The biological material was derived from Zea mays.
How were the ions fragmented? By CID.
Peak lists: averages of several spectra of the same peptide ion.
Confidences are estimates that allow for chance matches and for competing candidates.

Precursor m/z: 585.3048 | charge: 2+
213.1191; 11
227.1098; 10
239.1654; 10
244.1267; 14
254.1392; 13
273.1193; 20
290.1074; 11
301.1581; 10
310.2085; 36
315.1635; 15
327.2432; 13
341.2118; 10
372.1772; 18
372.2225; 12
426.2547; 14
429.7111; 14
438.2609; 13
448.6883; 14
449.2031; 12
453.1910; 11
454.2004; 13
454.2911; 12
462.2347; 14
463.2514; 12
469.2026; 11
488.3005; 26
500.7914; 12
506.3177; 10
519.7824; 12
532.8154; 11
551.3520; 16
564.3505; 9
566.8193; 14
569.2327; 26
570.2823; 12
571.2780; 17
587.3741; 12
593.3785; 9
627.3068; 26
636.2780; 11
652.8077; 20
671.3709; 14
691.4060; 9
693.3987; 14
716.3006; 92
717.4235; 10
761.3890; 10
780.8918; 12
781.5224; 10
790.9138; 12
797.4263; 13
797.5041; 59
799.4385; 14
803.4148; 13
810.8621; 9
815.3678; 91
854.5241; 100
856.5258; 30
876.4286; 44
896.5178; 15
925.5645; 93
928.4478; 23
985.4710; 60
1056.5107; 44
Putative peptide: IAGLVFDC[Carbamidomethyl]FK
Conf.: 0.99
Modifications: carbamidomethylation on C8 | Formula: C55H84N12O14S
Annotated peaks:
213.1191; 11 [unassigned]
227.1098; 10 [unassigned]
239.1654; 10 [unassigned]
244.1267; 14 [unassigned]
254.1392; 13 [unassigned]
273.1193; 20 [unassigned]
290.1074; 11 [unassigned]
301.1581; 10 [unassigned]
310.2085; 36 [unassigned]
315.1635; 15 [unassigned]
327.2432; 13 [unassigned]
341.2118; 10 [AGLV internal]
372.1772; 18 [unassigned]
372.2225; 12 [unassigned]
426.2547; 14 [unassigned]
429.7111; 14 [unassigned]
438.2609; 13 [unassigned]
448.6883; 14 [unassigned]
449.2031; 12 [unassigned]
453.1910; 11 [unassigned]
454.2004; 13 [y3]
454.2911; 12 [b5]
462.2347; 14 [unassigned]
463.2514; 12 [unassigned]
469.2026; 11 [unassigned]
488.3005; 26 [unassigned]
500.7914; 12 [unassigned]
506.3177; 10 [unassigned]
519.7824; 12 [unassigned]
532.8154; 11 [unassigned]
551.3520; 16 [unassigned]
564.3505; 9 [unassigned]
566.8193; 14 [unassigned]
569.2327; 26 [y4]
570.2823; 12 [unassigned]
571.2780; 17 [unassigned]
587.3741; 12 [unassigned]
593.3785; 9 [unassigned]
627.3068; 26 [unassigned]
636.2780; 11 [unassigned]
652.8077; 20 [unassigned]
671.3709; 14 [unassigned]
691.4060; 9 [unassigned]
693.3987; 14 [unassigned]
716.3006; 92 [y5]
717.4235; 10 [unassigned]
761.3890; 10 [unassigned]
780.8918; 12 [unassigned]
781.5224; 10 [unassigned]
790.9138; 12 [unassigned]
797.4263; 13 [unassigned]
797.5041; 59 [unassigned]
799.4385; 14 [unassigned]
803.4148; 13 [unassigned]
810.8621; 9 [unassigned]
815.3678; 91 [y6]
854.5241; 100 [unassigned]
856.5258; 30 [unassigned]
876.4286; 44 [b8]
896.5178; 15 [unassigned]
925.5645; 93 [unassigned]
928.4478; 23 [y7]
985.4710; 60 [y8]
1056.5107; 44 [y9]